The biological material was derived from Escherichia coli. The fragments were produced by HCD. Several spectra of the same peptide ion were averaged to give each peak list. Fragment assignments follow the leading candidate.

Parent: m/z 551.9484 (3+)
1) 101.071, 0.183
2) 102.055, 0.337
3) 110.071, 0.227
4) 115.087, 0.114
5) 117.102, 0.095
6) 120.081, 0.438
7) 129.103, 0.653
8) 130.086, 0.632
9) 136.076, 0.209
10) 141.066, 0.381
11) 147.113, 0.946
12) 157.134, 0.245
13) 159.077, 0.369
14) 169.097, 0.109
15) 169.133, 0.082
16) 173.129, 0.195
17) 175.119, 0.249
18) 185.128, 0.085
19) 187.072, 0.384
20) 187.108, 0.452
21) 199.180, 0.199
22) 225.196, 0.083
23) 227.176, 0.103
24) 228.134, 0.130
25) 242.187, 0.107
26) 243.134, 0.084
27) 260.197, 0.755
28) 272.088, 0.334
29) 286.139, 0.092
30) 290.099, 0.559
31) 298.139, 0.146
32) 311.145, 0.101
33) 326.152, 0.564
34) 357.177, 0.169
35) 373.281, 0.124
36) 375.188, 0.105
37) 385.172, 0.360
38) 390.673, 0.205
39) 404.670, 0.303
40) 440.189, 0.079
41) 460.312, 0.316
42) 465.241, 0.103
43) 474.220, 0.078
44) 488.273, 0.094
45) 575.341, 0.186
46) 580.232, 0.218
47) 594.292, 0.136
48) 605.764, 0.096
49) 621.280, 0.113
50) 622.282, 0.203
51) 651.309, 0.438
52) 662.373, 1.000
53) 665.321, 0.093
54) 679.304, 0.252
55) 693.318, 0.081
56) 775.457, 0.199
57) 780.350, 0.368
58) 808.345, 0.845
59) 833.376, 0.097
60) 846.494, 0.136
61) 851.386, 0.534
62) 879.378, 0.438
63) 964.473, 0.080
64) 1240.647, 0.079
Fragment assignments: y(6) = 662.373; y(1) = 147.113; b(8) = 808.345; y(2) = 260.197; y(1)-H2O = 129.103; y(1)-NH3 = 130.086; SDS internal = 290.099; a(9) = 851.386; a(7) = 651.309; b(9) = 879.378; a(8) = 780.350; E immonium = 102.055; SDS-H2O internal = 272.088; y(4) = 460.312; b(7) = 679.304; b(6) = 580.232; y(7) = 775.457; y(5) = 575.341; Q immonium = 101.071; y(8) = 846.494; y(3) = 373.281; y(2)-H2O = 242.187; y(9)(2+) = 488.273
Suggested sequence: ADVQGSVEAISDSLLK plus a sodium ion in place of a proton (+21.982 Da), site not determined (prob. 0.99)
Species: Escherichia coli